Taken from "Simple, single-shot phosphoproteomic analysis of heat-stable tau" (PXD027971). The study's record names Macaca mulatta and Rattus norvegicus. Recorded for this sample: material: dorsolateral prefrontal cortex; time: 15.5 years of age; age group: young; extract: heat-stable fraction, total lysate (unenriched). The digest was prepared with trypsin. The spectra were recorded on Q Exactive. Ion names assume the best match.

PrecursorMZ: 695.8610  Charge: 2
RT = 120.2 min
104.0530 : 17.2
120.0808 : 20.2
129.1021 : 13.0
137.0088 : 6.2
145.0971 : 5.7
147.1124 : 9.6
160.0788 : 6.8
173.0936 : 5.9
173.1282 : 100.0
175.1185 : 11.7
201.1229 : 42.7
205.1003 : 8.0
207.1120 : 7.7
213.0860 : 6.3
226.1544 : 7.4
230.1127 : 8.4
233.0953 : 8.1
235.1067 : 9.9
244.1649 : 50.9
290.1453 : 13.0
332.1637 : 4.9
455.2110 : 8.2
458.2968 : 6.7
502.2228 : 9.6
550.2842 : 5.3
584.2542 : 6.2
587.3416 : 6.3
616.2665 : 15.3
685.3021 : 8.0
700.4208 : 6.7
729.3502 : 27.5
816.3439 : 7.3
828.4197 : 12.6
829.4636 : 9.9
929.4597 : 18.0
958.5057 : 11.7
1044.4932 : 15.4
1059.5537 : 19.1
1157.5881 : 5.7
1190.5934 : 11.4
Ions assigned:
ion	m/z
y1 +K	147.1124
y2 +P	244.1649
y4 +TI	458.2968
y5 +E	587.3416
y6 +L	700.4208
y7 +Q(deam)	829.4636
y8 +E	958.5057
y9 +T	1059.5537
y10 +M	1190.5934
b2 +SI	201.1229
b3 +M	332.1637
y1-H2O	129.1021
y2-H2O	226.1544
a2	173.1282
internal-MT-CO	205.1003
internal-MT	233.0953
imm M	104.0530
Candidate peptides: {"SIMTEQ(deam)LETIPK": "99%"}
Modified residues: deamidation on Q6; Intensity explained: 58%; Bonds covered: 9 of 11; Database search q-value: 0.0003; Precursor neutral mass: 1389.707 Da; Residues whose order the peaks leave open: S1-I2, T9-I10